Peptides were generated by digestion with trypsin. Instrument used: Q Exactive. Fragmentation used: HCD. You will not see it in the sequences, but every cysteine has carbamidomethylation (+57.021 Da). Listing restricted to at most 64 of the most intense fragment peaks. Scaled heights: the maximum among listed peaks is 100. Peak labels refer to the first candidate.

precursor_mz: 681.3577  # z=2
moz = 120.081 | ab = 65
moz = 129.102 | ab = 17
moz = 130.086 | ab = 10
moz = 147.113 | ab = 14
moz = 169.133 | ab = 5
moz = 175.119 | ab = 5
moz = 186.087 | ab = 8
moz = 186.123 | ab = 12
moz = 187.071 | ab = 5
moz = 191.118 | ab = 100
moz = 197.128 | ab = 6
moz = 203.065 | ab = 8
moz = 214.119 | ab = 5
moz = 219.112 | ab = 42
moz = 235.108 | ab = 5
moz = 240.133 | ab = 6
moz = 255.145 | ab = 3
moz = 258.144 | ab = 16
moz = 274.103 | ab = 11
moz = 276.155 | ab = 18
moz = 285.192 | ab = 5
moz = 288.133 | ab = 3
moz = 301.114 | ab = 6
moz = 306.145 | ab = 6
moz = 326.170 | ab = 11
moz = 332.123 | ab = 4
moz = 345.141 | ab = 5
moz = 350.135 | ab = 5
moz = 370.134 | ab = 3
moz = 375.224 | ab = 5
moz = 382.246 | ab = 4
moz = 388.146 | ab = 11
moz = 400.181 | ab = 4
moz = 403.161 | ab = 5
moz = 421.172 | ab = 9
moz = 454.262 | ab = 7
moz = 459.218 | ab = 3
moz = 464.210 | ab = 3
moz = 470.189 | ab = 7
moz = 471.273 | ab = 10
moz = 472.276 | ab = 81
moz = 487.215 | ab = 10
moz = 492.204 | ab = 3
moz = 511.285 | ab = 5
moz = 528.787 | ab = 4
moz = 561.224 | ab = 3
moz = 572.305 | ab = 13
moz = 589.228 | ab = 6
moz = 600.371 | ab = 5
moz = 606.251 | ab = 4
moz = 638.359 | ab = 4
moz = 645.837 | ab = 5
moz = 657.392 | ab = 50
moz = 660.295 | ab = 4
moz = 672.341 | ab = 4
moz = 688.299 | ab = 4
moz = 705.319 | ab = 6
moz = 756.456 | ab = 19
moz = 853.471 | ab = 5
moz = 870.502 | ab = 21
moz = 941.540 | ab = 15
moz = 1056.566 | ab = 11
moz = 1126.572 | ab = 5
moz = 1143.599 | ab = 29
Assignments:
| m/z | ion |
|---|---|
| 147.113 | y1 +K |
| 276.155 | y2 +E |
| 375.224 | y3 +V |
| 472.276 | y4 +P |
| 600.371 | y5 +K |
| 657.392 | y6 +G |
| 756.456 | y7 +V |
| 870.502 | y8 +N |
| 941.540 | y9 +A |
| 471.273 | y9++ |
| 1056.566 | y10 +D |
| 528.787 | y10++ |
| 1143.599 | y11 +S |
| 572.305 | y11++ |
| 645.837 | y12++ +F |
| 219.112 | b2 +AF |
| 306.145 | b3 +S |
| 421.172 | b4 +D |
| 492.204 | b5 +A |
| 606.251 | b6 +N |
| 705.319 | b7 +V |
| 129.102 | y1-H2O |
| 130.086 | y1-NH3 |
| 258.144 | y2-H2O |
| 454.262 | y4-H2O |
| 853.471 | y8-NH3 |
| 1126.572 | y11-NH3 |
| 288.133 | b3-H2O |
| 403.161 | b4-H2O |
| 589.228 | b6-NH3 |
| 688.299 | b7-NH3 |
| 191.118 | a2 |
| 464.210 | a5 |
| 169.133 | int. PV-CO |
| 186.087 | int. AN |
| 186.123 | int. GK |
| 187.071 | int. DA |
| 197.128 | int. PV |
| 203.065 | int. SD |
| 214.119 | int. NV |
| 235.108 | int. FS |
| 274.103 | int. SDA |
| 285.192 | int. VGK |
| 301.114 | int. DAN |
| 326.170 | int. PVE |
| 332.123 | int. FSD-H2O |
| 350.135 | int. FSD |
| 382.246 | int. VGKP |
| 388.146 | int. SDAN |
| 400.181 | int. DANV |
| 120.081 | imm. F |
Call: AFSDANVGKPVEK
Estimated confidence: 99%
Mods: none
Formula: C60H96N16O20
Theoretical neutral mass: 1360.6987 Da
Precursor error: +1.6 ppm
Bond coverage: 12 of 12
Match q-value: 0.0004